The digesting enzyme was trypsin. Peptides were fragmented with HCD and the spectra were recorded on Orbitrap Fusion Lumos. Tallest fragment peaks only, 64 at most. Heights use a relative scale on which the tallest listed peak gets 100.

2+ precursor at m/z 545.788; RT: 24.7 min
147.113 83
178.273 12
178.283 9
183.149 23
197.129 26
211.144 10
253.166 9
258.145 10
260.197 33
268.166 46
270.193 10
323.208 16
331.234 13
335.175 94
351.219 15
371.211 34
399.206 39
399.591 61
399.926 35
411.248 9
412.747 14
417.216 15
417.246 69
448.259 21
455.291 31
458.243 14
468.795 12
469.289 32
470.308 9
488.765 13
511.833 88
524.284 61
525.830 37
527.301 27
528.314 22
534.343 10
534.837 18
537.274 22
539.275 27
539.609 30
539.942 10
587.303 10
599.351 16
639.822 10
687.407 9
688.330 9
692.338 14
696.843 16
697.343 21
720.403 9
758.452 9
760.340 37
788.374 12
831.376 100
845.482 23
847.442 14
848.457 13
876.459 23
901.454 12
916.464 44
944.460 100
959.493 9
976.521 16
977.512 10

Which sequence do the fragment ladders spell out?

Precursor (2+) at m/z 545.788: neutral mass 1089.561 Da.

The y series is read from the C-terminus and starts from water plus a proton (19.018):
y1 147.113: +128.095 = K
y2 260.197: +113.084 = L/I
y3 331.234: +71.037 = A
y? 687.407: +356.173 = an unread stretch
y? 758.452: +71.045 = A
y? 845.482: +87.030 = S
y? 976.521: +131.039 = M
From: last y ion; to: whole peptide (MH+); difference: 114.05 = maybe N, or G + G

The b ions, taken from the N-terminus, build up from a proton (1.007):
b? 760.340: +759.333 = an unread stretch
b? 831.376: +71.036 = A
b? 944.460: +113.084 = L/I
Last b ion to whole peptide (MH+, less water): 128.10 = K

Result: (114.05 Da)MSA(356.173 Da)ALK, incomplete where a mass is shown. Read L as L or I.

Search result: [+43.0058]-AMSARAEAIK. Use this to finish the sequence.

[+43.0058]-A weighs 114.043, for the gap of 114.05.
RAE weighs 356.181, for the gap of 356.173.
The peptide's calculated mass is 1089.560 Da.

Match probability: 0.85
Interpreted peaks:
- 147.113: y(1)
- 260.197: y(2)
- 331.234: y(3)
- 371.211: y(7)-NH3²⁺
- 488.765: y(9)²⁺
- 537.274: precursor-NH3²⁺
- 687.407: y(6)
- 758.452: y(7)
- 760.340: b(7)
- 831.376: b(8)
- 845.482: y(8)
- 916.464: a(9)
- 944.460: b(9)
- 959.493: y(9)-NH3
- 976.521: y(9)